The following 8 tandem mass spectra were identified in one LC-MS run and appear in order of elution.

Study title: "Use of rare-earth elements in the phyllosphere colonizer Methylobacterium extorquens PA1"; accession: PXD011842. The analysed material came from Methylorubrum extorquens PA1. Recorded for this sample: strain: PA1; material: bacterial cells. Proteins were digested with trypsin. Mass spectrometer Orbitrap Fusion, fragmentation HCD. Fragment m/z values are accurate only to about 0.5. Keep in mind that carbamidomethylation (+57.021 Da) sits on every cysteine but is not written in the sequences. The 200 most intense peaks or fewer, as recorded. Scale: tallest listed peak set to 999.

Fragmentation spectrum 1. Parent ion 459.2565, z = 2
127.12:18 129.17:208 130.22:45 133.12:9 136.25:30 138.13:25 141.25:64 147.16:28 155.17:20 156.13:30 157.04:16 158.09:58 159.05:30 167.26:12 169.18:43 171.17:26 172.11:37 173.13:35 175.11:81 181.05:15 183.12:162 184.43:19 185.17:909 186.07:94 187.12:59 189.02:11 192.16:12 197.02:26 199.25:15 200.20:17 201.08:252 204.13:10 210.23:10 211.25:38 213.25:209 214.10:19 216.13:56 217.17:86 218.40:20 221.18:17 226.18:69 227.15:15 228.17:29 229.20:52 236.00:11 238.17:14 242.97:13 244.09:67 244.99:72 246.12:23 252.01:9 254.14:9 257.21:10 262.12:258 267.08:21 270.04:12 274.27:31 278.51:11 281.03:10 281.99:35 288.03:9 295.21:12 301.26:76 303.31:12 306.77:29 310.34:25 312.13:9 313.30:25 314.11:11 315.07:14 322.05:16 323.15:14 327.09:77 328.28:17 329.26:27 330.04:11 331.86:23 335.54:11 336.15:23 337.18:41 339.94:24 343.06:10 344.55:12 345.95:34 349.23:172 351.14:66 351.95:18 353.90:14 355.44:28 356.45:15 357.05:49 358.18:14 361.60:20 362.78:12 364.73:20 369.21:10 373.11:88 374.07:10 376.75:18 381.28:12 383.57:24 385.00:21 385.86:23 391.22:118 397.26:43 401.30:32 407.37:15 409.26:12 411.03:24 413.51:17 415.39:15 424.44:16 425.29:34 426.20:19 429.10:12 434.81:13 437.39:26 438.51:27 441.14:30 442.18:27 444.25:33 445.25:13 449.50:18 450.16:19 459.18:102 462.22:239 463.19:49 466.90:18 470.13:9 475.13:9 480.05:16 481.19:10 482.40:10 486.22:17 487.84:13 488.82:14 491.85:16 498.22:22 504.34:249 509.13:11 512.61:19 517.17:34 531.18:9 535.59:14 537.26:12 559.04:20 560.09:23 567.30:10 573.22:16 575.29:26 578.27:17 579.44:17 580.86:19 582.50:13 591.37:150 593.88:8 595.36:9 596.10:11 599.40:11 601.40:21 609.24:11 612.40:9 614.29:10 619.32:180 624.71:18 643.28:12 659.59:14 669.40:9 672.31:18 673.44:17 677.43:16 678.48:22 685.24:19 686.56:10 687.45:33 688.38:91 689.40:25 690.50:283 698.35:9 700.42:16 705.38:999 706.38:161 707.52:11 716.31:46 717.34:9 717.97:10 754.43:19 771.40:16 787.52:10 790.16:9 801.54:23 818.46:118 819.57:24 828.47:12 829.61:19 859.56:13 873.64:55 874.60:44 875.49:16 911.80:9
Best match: VINELSSR
Estimated confidence: 0.99
Precursor mass error: +0.7 ppm | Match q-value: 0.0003 | Source protein: Chaperone protein HtpG (htpG, A9W1H7) | Measured neutral mass: 916.498 Da
Annotated peaks: [(175.11, "y1"), (262.12, "y2"), (349.23, "y3"), (462.22, "y4"), (591.37, "y5"), (705.38, "y6"), (818.46, "y7"), (213.25, "b2"), (158.09, "y1-17"), (444.25, "y4-18"), (687.45, "y6-18"), (688.38, "y6-17"), (185.17, "a2"), (445.25, "y4-18 iso1"), (463.19, "y4 iso1"), (689.40, "y6-17 iso1"), (706.38, "y6 iso1"), (819.57, "y7 iso1")]

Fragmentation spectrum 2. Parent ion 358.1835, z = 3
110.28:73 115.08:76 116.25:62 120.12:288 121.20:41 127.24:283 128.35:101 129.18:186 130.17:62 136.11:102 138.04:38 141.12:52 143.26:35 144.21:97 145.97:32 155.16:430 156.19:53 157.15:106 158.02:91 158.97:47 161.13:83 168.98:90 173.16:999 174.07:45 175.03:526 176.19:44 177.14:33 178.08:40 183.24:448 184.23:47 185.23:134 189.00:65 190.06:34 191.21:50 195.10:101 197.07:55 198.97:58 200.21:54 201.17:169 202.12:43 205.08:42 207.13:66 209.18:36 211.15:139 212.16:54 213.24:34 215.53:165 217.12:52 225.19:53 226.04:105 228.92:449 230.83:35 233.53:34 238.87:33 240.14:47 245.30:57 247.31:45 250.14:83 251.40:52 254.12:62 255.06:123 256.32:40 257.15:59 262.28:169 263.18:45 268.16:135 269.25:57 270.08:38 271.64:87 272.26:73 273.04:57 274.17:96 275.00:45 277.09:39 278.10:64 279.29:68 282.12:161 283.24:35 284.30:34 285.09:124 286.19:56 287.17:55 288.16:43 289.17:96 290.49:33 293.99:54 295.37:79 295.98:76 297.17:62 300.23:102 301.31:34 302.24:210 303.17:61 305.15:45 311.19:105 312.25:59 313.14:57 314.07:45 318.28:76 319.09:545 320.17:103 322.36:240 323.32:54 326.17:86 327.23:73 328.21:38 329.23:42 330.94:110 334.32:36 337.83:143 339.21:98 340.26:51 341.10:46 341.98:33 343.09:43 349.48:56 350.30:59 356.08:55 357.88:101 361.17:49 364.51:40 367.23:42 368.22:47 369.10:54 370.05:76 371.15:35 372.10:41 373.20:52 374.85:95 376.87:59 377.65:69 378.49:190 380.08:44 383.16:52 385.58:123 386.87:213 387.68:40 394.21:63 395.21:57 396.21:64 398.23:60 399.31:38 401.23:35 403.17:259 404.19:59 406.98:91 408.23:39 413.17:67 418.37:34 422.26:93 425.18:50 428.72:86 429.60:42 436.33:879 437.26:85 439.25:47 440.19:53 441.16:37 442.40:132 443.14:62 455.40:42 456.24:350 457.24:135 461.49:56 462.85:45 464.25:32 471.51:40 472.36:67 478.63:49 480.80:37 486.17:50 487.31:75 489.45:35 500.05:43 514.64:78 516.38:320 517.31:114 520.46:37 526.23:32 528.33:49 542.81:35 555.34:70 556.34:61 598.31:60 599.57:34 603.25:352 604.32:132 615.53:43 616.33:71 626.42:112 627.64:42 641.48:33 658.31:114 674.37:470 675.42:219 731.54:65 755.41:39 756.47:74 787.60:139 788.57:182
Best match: MGPLAFHGSR
Estimated confidence: 0.99
Precursor mass error: +0.3 ppm | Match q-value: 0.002 | Measured neutral mass: 1071.529 Da
Annotated peaks: [(175.03, "y1"), (262.28, "y2"), (319.09, "y3"), (456.24, "y4"), (228.92, "y4^2+"), (603.25, "y5"), (674.37, "y6"), (337.83, "y6^2+"), (161.13, "a2"), (120.12, "imm. F"), (457.24, "y4 iso1"), (604.32, "y5 iso1"), (675.42, "y6 iso1")]

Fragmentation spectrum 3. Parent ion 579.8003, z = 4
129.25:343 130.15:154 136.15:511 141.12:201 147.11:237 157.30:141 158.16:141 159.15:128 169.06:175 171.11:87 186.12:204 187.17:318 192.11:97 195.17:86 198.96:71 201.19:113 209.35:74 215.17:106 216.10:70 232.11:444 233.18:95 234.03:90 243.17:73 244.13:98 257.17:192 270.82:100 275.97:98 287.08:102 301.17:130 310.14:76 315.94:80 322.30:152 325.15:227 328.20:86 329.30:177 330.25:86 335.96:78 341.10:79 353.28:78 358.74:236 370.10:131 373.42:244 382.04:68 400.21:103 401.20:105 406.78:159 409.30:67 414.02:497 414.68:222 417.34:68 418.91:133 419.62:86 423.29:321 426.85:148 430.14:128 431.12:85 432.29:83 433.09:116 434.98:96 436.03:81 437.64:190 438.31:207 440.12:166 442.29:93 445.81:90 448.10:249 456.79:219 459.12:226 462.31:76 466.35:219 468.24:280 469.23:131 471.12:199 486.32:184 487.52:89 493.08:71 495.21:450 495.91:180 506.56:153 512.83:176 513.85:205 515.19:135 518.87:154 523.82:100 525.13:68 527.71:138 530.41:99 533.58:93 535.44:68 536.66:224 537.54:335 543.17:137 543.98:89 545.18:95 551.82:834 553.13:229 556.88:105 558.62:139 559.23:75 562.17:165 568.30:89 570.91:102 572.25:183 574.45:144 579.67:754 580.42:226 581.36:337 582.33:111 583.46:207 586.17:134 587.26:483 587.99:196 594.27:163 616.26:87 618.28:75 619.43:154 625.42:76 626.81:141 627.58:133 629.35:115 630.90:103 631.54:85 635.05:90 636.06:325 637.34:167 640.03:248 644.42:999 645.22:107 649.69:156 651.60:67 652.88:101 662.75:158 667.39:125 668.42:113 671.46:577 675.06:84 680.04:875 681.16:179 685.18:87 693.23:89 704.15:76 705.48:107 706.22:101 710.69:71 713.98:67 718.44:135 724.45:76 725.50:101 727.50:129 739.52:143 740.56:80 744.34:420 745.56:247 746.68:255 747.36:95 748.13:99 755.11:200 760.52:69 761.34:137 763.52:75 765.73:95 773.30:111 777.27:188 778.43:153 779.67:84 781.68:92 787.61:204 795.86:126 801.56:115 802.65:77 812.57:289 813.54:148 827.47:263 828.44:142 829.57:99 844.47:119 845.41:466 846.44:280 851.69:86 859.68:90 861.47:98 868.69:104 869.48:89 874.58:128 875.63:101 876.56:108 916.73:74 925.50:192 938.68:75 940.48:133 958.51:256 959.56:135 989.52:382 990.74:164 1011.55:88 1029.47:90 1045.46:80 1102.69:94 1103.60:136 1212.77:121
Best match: CVAHIYTLANALDEGLRGGASK
Estimated confidence: 0.95
Precursor mass error: +1.2 ppm | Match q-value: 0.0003 | Source protein: Leucine--tRNA ligase (leuS, A0A2N9AUK5) | Measured neutral mass: 2315.172 Da
Annotated peaks: [(147.11, "y1"), (874.58, "y9"), (989.52, "y10"), (495.21, "y10^2+"), (1102.69, "y11"), (551.82, "y11^2+"), (587.26, "y12^2+"), (644.42, "y13^2+"), (680.04, "y14^2+"), (868.69, "y17^2+"), (468.24, "b4"), (744.34, "b6"), (845.41, "b7"), (423.29, "b7^2+"), (958.51, "b8"), (1011.55, "b9-18"), (232.11, "a2"), (940.48, "b8-18 or b17-18^2+"), (1029.47, "b9 or y20^2+"), (136.15, "imm. Y"), (846.44, "b7 iso1"), (959.56, "b8 iso1")]

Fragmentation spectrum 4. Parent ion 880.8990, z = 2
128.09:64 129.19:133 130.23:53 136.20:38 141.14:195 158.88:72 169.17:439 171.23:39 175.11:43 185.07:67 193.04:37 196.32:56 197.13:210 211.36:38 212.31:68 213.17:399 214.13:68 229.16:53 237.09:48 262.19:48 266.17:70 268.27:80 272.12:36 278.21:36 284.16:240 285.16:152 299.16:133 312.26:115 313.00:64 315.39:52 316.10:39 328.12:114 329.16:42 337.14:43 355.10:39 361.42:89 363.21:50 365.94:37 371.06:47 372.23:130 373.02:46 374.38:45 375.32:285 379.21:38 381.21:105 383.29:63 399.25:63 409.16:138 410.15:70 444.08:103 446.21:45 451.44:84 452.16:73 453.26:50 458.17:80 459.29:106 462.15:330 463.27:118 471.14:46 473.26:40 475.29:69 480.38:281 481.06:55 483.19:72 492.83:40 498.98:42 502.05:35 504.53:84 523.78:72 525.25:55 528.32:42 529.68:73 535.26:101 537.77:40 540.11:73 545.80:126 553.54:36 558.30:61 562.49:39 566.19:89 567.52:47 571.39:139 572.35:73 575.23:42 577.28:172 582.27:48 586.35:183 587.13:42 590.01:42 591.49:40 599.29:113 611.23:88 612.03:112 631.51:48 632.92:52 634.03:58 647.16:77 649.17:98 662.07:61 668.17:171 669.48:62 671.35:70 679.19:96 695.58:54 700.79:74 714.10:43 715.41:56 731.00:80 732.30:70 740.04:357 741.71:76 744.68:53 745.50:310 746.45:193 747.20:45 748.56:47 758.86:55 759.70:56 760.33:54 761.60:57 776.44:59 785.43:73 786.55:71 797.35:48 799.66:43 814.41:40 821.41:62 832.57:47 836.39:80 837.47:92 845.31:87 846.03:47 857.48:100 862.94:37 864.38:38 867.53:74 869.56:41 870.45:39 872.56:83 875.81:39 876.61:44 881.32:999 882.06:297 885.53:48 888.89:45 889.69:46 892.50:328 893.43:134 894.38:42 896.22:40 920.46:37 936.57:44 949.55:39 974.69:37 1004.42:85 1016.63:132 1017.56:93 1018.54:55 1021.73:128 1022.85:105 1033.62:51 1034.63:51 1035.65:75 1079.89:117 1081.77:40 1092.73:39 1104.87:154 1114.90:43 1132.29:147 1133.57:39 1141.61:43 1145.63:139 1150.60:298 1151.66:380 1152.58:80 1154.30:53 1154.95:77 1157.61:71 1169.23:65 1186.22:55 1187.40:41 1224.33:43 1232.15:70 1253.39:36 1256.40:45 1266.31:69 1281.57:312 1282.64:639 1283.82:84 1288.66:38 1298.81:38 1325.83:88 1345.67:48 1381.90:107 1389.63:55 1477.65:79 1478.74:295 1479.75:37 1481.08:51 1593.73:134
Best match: APDPVMEEFPADSPMK
Estimated confidence: 0.99
Precursor mass error: +2.1 ppm | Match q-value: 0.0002 | Source protein: Pyruvate dehydrogenase E1 component subunit beta (pdhB, A0A2N9AQK6) | Measured neutral mass: 1759.783 Da
Annotated peaks: [(278.21, "y2"), (375.32, "y3"), (462.15, "y4"), (577.28, "y5"), (745.50, "y7"), (892.50, "y8"), (1150.60, "y10"), (1281.57, "y11"), (1477.65, "y13"), (169.17, "b2"), (284.16, "b3"), (381.21, "b4"), (480.38, "b5"), (611.23, "b6"), (869.56, "b8"), (1016.63, "b9"), (129.19, "y1-18"), (1133.57, "y10-17"), (266.17, "b3-18"), (363.21, "b4-18"), (141.14, "a2"), (463.27, "y4 iso1"), (746.45, "y7 iso1"), (893.43, "y8 iso1"), (1017.56, "b9 iso1")]

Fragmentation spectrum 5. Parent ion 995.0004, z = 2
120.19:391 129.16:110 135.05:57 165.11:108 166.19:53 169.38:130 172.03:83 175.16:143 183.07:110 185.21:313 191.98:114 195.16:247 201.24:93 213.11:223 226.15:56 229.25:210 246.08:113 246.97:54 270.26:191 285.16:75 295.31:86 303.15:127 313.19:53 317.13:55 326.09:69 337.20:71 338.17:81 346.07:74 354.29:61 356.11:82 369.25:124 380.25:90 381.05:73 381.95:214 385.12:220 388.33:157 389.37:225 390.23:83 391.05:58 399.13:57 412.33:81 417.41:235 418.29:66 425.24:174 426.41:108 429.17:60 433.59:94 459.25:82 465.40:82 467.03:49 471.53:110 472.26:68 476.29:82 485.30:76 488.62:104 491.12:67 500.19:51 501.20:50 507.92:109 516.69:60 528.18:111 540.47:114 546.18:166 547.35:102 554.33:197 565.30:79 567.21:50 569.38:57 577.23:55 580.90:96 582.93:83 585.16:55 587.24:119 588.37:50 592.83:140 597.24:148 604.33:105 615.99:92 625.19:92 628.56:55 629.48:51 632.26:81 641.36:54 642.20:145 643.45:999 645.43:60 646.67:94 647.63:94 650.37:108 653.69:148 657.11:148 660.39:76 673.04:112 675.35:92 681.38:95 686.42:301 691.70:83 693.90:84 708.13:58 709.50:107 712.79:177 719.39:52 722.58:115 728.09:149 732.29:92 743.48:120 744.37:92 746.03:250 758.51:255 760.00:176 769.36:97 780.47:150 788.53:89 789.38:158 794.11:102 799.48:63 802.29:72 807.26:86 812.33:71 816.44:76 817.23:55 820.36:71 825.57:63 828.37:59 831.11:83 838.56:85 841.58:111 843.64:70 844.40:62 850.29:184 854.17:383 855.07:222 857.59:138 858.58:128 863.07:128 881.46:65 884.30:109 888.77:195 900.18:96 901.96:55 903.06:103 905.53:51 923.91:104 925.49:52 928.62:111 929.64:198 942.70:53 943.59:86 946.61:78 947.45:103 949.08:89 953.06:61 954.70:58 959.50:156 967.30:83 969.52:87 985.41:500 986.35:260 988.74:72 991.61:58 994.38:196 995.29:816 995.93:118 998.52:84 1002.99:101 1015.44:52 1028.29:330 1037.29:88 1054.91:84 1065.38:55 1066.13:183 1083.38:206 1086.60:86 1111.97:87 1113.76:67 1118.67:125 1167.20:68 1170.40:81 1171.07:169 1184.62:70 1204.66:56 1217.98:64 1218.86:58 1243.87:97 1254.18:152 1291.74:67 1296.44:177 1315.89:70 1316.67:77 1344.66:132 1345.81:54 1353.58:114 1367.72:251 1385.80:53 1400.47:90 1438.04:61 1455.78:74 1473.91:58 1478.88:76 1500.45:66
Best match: VIGFVETEEGGIDPASAAAR
Estimated confidence: 0.99
Precursor mass error: +0.6 ppm | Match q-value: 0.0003 | Source protein: ADP-dependent (S)-NAD(P)H-hydrate dehydratase (nnrD, A0AAX3WQQ3) | Measured neutral mass: 1987.986 Da
Annotated peaks: [(175.16, "y1"), (246.08, "y2"), (317.13, "y3"), (388.33, "y4"), (546.18, "y6"), (643.45, "y7"), (758.51, "y8"), (928.62, "y10"), (985.41, "y11"), (1344.66, "y14"), (673.04, "y14^2+"), (213.11, "b2"), (270.26, "b3"), (417.41, "b4"), (645.43, "b6"), (1118.67, "b11"), (1455.78, "y15-18"), (195.16, "b2-18"), (399.13, "b4-18"), (857.59, "b8-18"), (185.21, "a2"), (389.37, "a4"), (120.19, "imm. F"), (418.29, "b4 iso1"), (1345.81, "y14 iso1")]

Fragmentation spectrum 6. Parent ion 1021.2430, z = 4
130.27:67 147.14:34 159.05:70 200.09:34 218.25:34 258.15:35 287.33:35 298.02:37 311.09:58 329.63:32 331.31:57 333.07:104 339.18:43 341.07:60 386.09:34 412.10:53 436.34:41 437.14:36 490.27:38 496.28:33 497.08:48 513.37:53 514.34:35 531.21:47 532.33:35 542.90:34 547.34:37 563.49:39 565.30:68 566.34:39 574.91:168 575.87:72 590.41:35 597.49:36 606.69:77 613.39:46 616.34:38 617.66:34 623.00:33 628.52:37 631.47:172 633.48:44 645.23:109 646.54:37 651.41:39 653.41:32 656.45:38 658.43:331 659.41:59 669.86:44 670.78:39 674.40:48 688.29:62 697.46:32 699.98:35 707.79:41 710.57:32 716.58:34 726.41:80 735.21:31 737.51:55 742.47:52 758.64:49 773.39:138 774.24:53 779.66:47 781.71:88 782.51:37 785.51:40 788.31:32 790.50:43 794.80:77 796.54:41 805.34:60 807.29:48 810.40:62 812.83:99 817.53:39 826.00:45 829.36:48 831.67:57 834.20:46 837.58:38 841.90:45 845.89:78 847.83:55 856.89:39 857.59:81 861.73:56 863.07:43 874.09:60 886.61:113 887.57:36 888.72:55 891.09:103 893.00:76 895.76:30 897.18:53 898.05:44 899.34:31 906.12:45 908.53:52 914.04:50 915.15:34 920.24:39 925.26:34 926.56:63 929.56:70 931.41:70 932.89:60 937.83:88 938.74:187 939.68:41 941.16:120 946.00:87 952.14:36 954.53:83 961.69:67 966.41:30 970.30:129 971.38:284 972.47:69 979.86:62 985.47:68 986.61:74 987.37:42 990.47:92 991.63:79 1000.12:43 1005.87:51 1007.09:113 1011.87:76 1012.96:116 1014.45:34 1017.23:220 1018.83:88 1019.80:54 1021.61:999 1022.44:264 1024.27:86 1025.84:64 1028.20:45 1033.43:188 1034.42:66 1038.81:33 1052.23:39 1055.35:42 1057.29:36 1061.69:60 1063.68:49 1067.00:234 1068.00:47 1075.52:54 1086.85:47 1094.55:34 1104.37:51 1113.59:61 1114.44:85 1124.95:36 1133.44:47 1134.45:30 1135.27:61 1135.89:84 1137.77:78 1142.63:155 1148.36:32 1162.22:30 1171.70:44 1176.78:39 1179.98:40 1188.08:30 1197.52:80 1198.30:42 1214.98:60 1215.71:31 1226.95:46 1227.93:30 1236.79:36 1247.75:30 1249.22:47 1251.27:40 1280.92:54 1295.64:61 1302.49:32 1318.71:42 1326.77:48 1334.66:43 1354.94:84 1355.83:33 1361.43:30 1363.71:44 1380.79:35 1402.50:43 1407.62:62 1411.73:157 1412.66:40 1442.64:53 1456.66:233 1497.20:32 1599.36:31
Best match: MINDRLPNHGILGEEFGSERADAECVWVLDPIDGTR
Estimated confidence: 0.90
Precursor mass error: +0.2 ppm | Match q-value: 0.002 | Measured neutral mass: 4080.943 Da
Annotated peaks: [(333.07, "y3"), (658.43, "y6"), (773.39, "y7"), (886.61, "y8"), (985.47, "y9"), (1171.70, "y10"), (1354.94, "y24^2+"), (941.16, "y25^3+"), (954.53, "b8"), (574.91, "b10^2+"), (631.47, "b11^2+"), (1456.66, "b26^2+"), (971.38, "b26^3+"), (1033.43, "b27^3+"), (1142.63, "b30^3+"), (159.05, "imm. W"), (659.41, "y6 iso1"), (774.24, "y7 iso1"), (887.57, "y8 iso1")]

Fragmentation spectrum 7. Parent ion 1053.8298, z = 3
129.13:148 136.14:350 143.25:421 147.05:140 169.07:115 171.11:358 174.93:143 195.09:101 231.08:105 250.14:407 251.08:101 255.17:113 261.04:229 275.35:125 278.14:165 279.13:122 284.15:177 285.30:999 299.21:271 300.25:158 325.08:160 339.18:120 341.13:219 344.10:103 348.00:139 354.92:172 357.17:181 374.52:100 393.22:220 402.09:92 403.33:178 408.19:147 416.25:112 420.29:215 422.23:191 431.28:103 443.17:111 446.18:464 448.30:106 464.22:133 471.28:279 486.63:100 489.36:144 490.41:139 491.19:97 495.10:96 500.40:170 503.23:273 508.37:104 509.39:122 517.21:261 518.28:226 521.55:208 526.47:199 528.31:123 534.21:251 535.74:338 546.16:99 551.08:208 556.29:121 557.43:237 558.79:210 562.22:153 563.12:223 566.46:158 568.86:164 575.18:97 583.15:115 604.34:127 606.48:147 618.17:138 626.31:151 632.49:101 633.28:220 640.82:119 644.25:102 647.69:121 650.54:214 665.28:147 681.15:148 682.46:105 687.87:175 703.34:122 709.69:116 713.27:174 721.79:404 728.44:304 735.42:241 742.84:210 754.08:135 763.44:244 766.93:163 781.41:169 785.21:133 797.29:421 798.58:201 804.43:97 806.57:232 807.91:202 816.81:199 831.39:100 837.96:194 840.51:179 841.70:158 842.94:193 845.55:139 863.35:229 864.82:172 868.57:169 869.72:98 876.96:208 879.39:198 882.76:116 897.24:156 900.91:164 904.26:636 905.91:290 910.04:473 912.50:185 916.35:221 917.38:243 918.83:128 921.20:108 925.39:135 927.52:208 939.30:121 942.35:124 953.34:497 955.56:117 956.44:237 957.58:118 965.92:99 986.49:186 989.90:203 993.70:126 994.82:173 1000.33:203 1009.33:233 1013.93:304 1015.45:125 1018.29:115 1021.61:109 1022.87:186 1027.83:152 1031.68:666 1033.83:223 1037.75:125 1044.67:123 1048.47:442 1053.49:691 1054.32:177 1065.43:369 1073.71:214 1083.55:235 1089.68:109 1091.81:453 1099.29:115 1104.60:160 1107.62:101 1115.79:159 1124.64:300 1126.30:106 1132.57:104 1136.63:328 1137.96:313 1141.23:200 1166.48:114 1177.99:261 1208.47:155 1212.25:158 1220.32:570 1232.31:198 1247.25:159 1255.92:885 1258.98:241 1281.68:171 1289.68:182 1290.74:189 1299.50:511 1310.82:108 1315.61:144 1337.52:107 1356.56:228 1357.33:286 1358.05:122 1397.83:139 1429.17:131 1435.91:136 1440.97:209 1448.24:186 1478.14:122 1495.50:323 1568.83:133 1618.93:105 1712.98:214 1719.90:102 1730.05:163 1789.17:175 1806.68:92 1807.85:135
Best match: AVNYDSAGTVEFVAGQDKSFYFLEMNTR
Estimated confidence: 0.99
Precursor mass error: +0.7 ppm | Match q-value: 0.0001 | Measured neutral mass: 3158.468 Da
Annotated peaks: [(763.44, "y6"), (868.57, "y14^2+"), (904.26, "y15^2+"), (953.34, "y16^2+"), (1091.81, "y18^2+"), (728.44, "y18^3+"), (1141.23, "y19^2+"), (1220.32, "y21^2+"), (1299.50, "y23^2+"), (1495.50, "y26^2+"), (171.11, "b2"), (285.30, "b3"), (448.30, "b4"), (563.12, "b5"), (879.39, "b9"), (1107.62, "b11"), (143.25, "a2 or b3^2+"), (633.28, "b6-17 or y5-17"), (1255.92, "y22^2+ or b23^2+"), (136.14, "imm. Y")]

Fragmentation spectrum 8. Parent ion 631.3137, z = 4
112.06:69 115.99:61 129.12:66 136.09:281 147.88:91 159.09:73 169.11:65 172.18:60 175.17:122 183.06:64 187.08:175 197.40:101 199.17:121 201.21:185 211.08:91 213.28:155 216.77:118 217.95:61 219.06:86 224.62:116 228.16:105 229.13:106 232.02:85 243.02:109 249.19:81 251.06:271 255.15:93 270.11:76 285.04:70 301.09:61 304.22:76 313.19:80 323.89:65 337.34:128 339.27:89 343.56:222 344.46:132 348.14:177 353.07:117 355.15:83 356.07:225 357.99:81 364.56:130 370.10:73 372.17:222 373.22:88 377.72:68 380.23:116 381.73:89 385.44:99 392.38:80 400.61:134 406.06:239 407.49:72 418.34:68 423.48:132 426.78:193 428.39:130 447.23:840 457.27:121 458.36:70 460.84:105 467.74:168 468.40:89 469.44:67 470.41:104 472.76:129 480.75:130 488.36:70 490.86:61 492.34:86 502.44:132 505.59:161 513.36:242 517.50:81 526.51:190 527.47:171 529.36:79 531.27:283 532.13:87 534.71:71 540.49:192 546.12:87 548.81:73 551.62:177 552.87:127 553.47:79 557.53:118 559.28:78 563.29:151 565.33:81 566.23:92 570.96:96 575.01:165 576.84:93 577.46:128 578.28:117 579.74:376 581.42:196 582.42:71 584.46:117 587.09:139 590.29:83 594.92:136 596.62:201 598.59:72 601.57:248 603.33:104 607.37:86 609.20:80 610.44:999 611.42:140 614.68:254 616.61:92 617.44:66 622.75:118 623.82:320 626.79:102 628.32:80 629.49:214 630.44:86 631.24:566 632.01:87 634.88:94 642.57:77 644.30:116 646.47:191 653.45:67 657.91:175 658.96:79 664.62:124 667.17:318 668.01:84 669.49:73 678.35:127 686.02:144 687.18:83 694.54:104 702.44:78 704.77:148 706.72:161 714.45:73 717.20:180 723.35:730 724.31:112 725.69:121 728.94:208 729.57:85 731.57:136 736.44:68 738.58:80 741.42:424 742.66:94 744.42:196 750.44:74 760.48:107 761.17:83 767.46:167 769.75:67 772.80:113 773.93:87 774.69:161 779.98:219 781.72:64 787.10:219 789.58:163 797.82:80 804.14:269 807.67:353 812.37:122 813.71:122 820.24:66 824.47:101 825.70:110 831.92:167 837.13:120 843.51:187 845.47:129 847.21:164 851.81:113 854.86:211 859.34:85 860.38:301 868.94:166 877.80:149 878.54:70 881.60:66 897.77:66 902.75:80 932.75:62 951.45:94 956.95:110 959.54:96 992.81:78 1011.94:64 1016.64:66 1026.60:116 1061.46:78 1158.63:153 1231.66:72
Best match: ACERDDLVQAVGEIGSVIYGQSR
Estimated confidence: 0.90
Precursor mass error: +1.0 ppm | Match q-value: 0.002 | Measured neutral mass: 2521.226 Da
Annotated peaks: [(175.17, "y1"), (447.23, "y4"), (610.44, "y5"), (723.35, "y6"), (831.92, "y16^2+"), (232.02, "b2"), (860.38, "b7"), (959.54, "b8"), (1158.63, "b10"), (579.74, "b10^2+"), (657.91, "b12^2+"), (807.67, "b15^2+"), (956.95, "b18^2+"), (136.09, "imm. Y"), (611.42, "y5 iso1"), (724.31, "y6 iso1")]